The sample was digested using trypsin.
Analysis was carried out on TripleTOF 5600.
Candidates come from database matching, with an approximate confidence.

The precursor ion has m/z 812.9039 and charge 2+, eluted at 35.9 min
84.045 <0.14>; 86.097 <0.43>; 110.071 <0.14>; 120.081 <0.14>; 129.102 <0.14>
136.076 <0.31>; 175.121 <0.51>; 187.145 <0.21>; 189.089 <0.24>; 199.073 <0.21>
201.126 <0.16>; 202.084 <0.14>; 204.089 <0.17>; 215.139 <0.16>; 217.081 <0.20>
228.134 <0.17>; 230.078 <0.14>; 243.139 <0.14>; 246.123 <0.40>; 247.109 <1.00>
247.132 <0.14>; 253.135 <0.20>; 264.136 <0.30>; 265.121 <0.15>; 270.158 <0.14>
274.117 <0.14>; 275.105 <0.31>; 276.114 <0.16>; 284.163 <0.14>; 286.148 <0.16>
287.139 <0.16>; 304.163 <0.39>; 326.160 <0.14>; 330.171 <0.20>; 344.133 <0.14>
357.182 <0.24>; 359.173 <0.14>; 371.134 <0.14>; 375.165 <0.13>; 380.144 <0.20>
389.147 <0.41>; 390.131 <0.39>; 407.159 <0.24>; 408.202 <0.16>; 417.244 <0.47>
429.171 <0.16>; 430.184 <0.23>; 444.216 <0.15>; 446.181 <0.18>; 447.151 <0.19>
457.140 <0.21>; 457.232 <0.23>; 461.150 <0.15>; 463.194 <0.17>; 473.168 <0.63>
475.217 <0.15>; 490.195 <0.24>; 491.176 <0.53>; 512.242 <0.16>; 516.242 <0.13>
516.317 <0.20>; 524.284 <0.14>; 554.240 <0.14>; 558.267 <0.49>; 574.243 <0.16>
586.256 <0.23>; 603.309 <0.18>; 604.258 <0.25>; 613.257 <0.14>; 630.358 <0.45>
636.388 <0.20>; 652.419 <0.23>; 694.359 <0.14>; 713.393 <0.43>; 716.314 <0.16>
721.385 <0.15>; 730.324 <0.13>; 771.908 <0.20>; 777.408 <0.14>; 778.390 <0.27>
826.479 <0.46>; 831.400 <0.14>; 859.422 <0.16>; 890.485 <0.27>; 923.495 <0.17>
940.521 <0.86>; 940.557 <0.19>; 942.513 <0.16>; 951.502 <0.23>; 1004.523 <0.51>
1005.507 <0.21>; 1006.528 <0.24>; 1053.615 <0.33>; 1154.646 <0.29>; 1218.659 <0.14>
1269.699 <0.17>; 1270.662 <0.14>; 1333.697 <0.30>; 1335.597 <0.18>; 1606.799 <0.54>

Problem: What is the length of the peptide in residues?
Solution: 13 amino acid residues.

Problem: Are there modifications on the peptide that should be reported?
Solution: Yes, the peptide bears oxidation on M8.

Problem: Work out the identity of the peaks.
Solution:
- y(1), 175.121
- y(2), 304.163
- y(3), 417.244
- y(4), 516.317
- y(5), 630.358
- y(6), 777.408
- y(7), 890.485
- y(8), 1004.523
- y(10), 1218.659
- y(11), 1333.697
- b(3), 407.159
- y(2)-H2O, 286.148
- y(2)-NH3, 287.139
- y(6)-CH4SO, 713.393
- y(7)-CH4SO, 826.479
- y(8)-CH4SO, 940.521
- y(9)-CH4SO, 1053.615
- y(10)-CH4SO, 1154.646
- y(11)-CH4SO, 1269.699
- b(2)-H2O, 274.117
- b(2)-NH3, 275.105
- b(3)-H2O, 389.147
- b(3)-NH3, 390.131
- b(4)-H2O, 490.195
- b(4)-NH3, 491.176
- b(5)-NH3, 604.258
- b(7)-NH3, 831.400
- a(2), 264.136
- internal DTI, 330.171
- internal YDT, 380.144
- internal DTIN, 444.216
- immonium E-H2O, 84.045
- immonium L/I, 86.097
- immonium Y, 136.076

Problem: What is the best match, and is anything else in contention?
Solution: QYDTINLM[+15.9949]NVLER [99%]

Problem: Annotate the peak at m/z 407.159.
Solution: m/z 407.159 is due to b(3), that is, the first 3 residues (QYD), charge 1+.